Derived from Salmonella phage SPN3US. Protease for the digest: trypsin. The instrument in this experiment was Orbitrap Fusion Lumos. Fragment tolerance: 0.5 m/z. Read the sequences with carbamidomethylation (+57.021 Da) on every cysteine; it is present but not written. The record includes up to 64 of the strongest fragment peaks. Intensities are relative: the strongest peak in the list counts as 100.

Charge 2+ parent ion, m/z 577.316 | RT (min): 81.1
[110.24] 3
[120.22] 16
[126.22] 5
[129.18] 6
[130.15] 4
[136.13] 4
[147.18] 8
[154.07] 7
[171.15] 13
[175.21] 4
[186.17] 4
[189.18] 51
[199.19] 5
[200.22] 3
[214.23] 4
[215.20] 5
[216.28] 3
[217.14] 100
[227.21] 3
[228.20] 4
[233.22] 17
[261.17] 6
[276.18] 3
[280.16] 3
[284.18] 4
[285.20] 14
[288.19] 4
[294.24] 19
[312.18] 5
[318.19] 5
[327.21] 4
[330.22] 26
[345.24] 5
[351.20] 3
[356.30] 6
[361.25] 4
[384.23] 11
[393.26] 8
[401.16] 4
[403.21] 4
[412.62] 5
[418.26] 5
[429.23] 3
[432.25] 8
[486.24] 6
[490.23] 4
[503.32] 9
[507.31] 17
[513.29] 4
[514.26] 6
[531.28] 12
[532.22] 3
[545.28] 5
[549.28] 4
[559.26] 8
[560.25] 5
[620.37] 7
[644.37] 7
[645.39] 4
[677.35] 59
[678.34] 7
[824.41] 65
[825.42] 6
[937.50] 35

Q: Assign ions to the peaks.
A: 147.18 is y1, 294.24 is y2, 393.26 is y3, 507.31 is y4, 620.37 is y5, 677.35 is y6, 824.41 is y7, 937.50 is y8, 217.14 is b2, 330.22 is b3, 129.18 is y1-H2O, 276.18 is y2-H2O, 490.23 is y4-NH3, 199.19 is b2-H2O, 312.18 is b3-H2O, 189.18 is a2, 120.22 is F immonium, 678.34 is y6 isotope, 825.42 is y7 isotope

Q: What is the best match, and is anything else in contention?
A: SELFGINVFK, 99%